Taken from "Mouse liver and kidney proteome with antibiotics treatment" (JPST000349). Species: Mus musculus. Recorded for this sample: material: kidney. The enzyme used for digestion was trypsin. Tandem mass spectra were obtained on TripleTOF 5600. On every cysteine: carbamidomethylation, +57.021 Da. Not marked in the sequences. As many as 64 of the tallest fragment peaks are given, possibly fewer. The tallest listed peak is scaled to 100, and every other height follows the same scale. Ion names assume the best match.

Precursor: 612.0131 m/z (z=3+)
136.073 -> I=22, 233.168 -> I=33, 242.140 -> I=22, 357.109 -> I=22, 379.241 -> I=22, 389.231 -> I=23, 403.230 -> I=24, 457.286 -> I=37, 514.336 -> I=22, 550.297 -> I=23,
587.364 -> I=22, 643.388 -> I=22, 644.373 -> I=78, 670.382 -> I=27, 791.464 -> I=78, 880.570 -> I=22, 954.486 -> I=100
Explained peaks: 403.230 [y3 +IDR], 644.373 [y6 +GAL], 954.486 [y8 +YF], 670.382 [b7], 233.168 [a2]
Best hit: LFAGIPAPIYFGALIDR
Conf.: weak, 60%
Close rivals: IFAGIPAPIYFGALIDR, very weak, 30%
I/L variants: identical fragment masses.
Precursor neutral mass: 1833.017 Da